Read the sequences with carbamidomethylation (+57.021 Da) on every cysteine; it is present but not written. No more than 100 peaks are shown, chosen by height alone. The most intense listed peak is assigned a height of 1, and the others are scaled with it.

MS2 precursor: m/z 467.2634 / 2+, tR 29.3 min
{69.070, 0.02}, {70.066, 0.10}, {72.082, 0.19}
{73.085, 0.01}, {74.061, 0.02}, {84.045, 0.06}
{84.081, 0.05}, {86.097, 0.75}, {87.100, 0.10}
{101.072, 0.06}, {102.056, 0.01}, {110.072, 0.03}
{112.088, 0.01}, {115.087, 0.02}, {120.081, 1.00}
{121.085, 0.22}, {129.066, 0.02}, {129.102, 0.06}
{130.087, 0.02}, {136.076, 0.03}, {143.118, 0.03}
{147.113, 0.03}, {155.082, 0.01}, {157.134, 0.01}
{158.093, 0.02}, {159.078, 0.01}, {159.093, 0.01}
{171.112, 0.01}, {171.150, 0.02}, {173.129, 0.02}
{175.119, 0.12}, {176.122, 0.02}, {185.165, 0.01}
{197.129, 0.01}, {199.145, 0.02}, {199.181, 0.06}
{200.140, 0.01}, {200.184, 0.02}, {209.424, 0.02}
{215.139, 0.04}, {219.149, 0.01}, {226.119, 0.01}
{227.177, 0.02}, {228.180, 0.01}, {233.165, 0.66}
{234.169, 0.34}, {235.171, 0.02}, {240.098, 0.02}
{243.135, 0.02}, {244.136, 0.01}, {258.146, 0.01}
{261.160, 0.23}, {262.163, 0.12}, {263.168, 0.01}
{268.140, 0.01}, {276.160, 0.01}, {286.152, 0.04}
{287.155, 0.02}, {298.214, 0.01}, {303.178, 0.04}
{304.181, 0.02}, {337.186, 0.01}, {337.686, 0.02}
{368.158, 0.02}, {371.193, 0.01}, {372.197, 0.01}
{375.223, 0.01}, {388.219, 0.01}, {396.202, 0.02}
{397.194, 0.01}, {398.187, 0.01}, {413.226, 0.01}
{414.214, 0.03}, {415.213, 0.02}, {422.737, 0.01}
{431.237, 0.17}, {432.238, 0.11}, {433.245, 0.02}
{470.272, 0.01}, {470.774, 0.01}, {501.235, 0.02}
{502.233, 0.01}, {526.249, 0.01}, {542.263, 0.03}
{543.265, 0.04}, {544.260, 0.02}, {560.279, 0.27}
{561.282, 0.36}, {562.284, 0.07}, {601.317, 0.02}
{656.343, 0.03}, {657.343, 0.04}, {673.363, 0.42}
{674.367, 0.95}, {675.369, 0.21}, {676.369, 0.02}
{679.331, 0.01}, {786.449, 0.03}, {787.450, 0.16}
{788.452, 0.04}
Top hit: FLIEQQR (prob. 0.99)
Molecular formula: C42H68N12O12
Calculated mass: 932.5080 Da
Error: +4.6 ppm
Explained intensity: 56%
Backbone bonds with an ion: 6 of 6
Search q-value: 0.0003
Measured neutral mass: 932.512 Da
Order not shown by the fragments: none
Peak identities: 84.045 (immonium E-H2O) | 86.097 (immonium L/I) | 87.100 (immonium L/I iso1) | 101.072 (immonium Q) | 102.056 (immonium E) | 112.088 (immonium R-NH3) | 120.081 (immonium F) | 121.085 (immonium F iso1) | 158.093 (y1-NH3) | 175.119 (y1) | 176.122 (y1 iso1) | 199.181 (internal LI-CO) | 200.184 (internal LI-CO iso1) | 215.139 (internal IE-CO) | 227.177 (internal LI) | 228.180 (internal LI iso1) | 233.165 (a2) | 243.135 (internal IE) | 261.160 (b2) | 286.152 (y2-NH3) | 287.155 (y2-NH3 iso1) | 303.178 (y2) | 304.181 (y2 iso1) | 337.186 (y5++) | 371.193 (internal IEQ) | 413.226 (y3-H2O) | 414.214 (y3-NH3) | 431.237 (y3) | 542.263 (y4-H2O) | 560.279 (y4) | 656.343 (y5-NH3) | 673.363 (y5) | 786.449 (y6)

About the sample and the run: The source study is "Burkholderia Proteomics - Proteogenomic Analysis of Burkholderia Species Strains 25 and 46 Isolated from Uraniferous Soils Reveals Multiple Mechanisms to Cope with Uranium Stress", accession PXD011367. The sample was obtained from Burkholderia sp. H5.7(2011). Recorded for this sample: strain: SRS-46; genome: SAMN08567954; material: cells; treatment: untreated (no uranium); dose: 0 µM uranium; time: 1 day; medium: 4 M medium with 0.04% yeast extract. Proteolysis was carried out with trypsin. Acquisition was done on Q Exactive.